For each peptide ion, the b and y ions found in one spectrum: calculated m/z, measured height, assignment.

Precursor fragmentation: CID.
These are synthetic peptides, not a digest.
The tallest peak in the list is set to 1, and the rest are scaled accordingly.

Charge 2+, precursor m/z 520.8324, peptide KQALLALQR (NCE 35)
(912.562,1.000)[y8] (866.546,0.048)[b8] (784.504,0.920)[y7] (738.487,0.048)[b7] (713.467,0.270)[y6] (625.403,0.063)[b6] (600.383,0.381)[y5] (554.366,0.095)[b5] (487.299,0.333)[y4] (456.785,0.095)[y8 2+]
(441.282,0.079)[b4] (433.777,0.016)[b8 2+] (416.262,0.159)[y3] (357.237,0.032)[y6 2+] (328.198,0.063)[b3] (313.205,0.063)[b6 2+] (303.178,0.048)[y2] (257.161,0.063)[b2] (175.119,0.032)[y1]

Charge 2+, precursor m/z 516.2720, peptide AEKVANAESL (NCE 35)
(900.442,0.315)[b9] (831.457,0.352)[y8] (813.410,1.000)[b8] (703.362,0.352)[y7] (684.367,0.315)[b7] (613.330,0.333)[b6] (604.294,0.185)[y6] (533.257,0.333)[y5] (499.287,0.963)[b5] (480.753,0.093)[y9 2+]
(450.725,0.685)[b9 2+] (428.250,0.315)[b4] (419.214,0.278)[y4] (416.232,0.130)[y8 2+] (407.209,0.111)[b8 2+] (348.177,0.148)[y3] (342.687,0.056)[b7 2+] (329.182,0.130)[b3] (219.134,0.537)[y2] (201.087,0.185)[b2]

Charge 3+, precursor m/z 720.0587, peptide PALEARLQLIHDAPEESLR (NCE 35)
(1428.796,0.010)[b13] (1279.664,0.020)[y11] (1166.580,0.080)[y10] (1105.673,0.710)[b10] (1053.496,0.440)[y9] (1031.058,0.180)[y18 2+] (995.539,0.410)[y17 2+] (992.589,0.310)[b9] (938.997,0.080)[y16 2+] (935.987,0.030)[b17 2+]
(916.437,0.740)[y8] (892.471,0.150)[b16 2+] (879.505,0.170)[b8] (874.476,0.230)[y15 2+] (827.949,0.140)[b15 2+] (801.410,0.680)[y7] (763.428,0.020)[b14 2+] (760.907,0.030)[y13 2+] (751.446,0.040)[b7] (730.373,0.680)[y6]
(714.902,0.030)[b13 2+] (704.365,0.010)[y12 2+] (679.383,1.000)[b12 2+] (640.336,0.080)[y11 2+] (638.362,0.060)[b6] (633.320,0.040)[y5] (621.870,0.470)[b11 2+] (583.794,0.110)[y10 2+] (553.340,0.130)[b10 2+] (527.252,0.760)[y9 2+]
(504.278,0.160)[y4] (496.798,0.350)[b9 2+] (482.261,0.050)[b5] (440.256,0.230)[b8 2+] (411.224,0.050)[b4] (376.227,0.040)[b7 2+] (375.235,0.100)[y3] (365.690,0.040)[y6 2+] (282.181,0.030)[b3] (252.642,0.100)[y4 2+]

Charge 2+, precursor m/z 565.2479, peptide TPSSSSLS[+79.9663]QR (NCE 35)
(955.377,0.030)[b9] (931.388,0.200)[y8] (844.356,0.080)[y7] (757.324,0.170)[y6] (670.292,0.170)[y5] (660.320,0.120)[b7] (583.260,0.040)[y4] (547.236,1.000)[b6] (514.724,0.300)[y9 2+] (470.176,0.390)[y3]
(466.198,0.430)[y8 2+] (460.204,0.110)[b5] (422.682,0.030)[y7 2+] (379.166,0.030)[y6 2+] (373.172,0.120)[b4] (335.650,0.010)[y5 2+] (303.178,0.220)[y2] (286.140,0.080)[b3] (199.108,0.150)[b2] (175.119,0.070)[y1]

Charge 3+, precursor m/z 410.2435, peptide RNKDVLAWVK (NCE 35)
(830.477,0.038)[y7] (797.463,0.025)[b7] (726.426,0.025)[b6] (715.450,0.215)[y6] (616.382,0.823)[y5] (613.342,0.114)[b5] (541.809,0.165)[b9 2+] (514.273,0.380)[b4] (503.298,1.000)[y4] (492.275,0.203)[b8 2+]
(479.790,0.025)[y8 2+] (432.261,0.215)[y3] (399.246,0.468)[b3] (363.716,0.253)[b6 2+] (358.229,0.063)[y6 2+] (308.694,0.089)[y5 2+] (307.174,0.456)[b5 2+] (271.151,0.076)[b2] (257.640,0.595)[b4 2+] (246.181,0.063)[y2]
(147.113,0.127)[y1]

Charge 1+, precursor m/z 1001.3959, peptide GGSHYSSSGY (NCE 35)
(944.374,0.020)[y9] (887.353,0.220)[y8] (820.322,0.870)[b9] (800.321,0.510)[y7] (763.301,0.930)[b8] (676.269,0.630)[b7] (663.262,0.210)[y6] (589.237,0.790)[b6] (502.204,1.000)[b5] (413.167,0.020)[y4]
(339.141,0.170)[b4]

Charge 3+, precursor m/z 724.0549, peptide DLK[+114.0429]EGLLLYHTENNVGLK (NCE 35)
(1174.585,0.030)[y10] (1159.636,0.020)[b9] (1012.526,0.050)[b17 2+] (1011.522,0.060)[y9] (996.572,0.030)[b8] (971.523,0.110)[y16 2+] (927.473,0.050)[b15 2+] (883.488,0.040)[b7] (874.463,0.090)[y8] (850.454,0.620)[y15 2+]
(785.933,0.410)[y14 2+] (773.415,0.030)[y7] (770.404,0.020)[b6] (763.896,0.010)[b12 2+] (757.422,0.050)[y13 2+] (700.880,0.090)[y12 2+] (699.375,0.050)[b11 2+] (648.851,1.000)[b10 2+] (644.373,0.180)[y6] (600.299,0.070)[b4]
(587.796,0.060)[y10 2+] (506.265,0.050)[y9 2+] (498.790,0.010)[b8 2+] (471.256,0.260)[b3] (317.218,0.020)[y3]